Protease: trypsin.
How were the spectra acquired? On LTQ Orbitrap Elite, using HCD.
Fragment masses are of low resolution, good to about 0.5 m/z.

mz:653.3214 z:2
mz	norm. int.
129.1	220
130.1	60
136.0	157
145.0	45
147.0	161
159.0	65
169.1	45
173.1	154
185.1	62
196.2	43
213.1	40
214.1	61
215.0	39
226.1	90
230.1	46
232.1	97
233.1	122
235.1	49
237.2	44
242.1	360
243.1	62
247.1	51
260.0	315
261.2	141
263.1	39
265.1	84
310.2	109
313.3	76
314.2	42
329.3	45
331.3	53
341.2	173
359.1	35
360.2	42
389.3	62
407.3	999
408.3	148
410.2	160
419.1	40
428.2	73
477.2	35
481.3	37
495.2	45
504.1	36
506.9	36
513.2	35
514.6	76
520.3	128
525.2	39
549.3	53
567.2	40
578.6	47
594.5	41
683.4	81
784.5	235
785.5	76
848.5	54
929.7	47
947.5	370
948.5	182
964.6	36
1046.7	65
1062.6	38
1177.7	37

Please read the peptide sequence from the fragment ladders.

The uncharged mass of the precursor at m/z 653.3214 (2+) is 1304.628 Da.

y ions read from the C-terminal end; the starting point is water plus a proton (19.018):
y1 147.0: +128.0 = K/Q
y2 310.2: +163.2 = Y
y3 407.3: +97.1 = P
y4 520.3: +113.0 = L/I
y5 683.4: +163.1 = Y
y6 784.5: +101.1 = T
y7 947.5: +163.0 = Y
y8 1046.7: +99.2 = V
The last y ion falls 258.9 short of MH+, which corresponds to a gap that could be C + R, or K/Q + M

The b series is read from the N-terminus and starts from a proton (1.007):
b2 173.1: +172.1 = a gap that could be A + T, or D + G
b3 260.0: +86.9 = S
b4 359.1: +99.1 = V

From these steps alone: [172.1 Da]SVYTYLPY(K/Q). L stands for leucine or isoleucine, which have the same mass.

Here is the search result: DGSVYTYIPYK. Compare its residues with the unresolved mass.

172.1 Da is DG, whose residues add up to 172.048.
The peptide's calculated mass is 1304.629 Da.

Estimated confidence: 99%
Fragment assignments: 129.1 y1-H2O | 136.0 immonium Y | 145.0 a2 | 147.0 y1 | 173.1 b2 | 232.1 a3 | 242.1 b3-H2O | 260.0 b3 | 310.2 y2 | 331.3 a4 | 341.2 b4-H2O | 359.1 b4 | 389.3 y3-H2O | 407.3 y3 | 408.3 y3+i | 504.1 b5-H2O | 520.3 y4 | 683.4 y5 | 784.5 y6 | 785.5 y6+i | 947.5 y7 | 948.5 y7+i | 1046.7 y8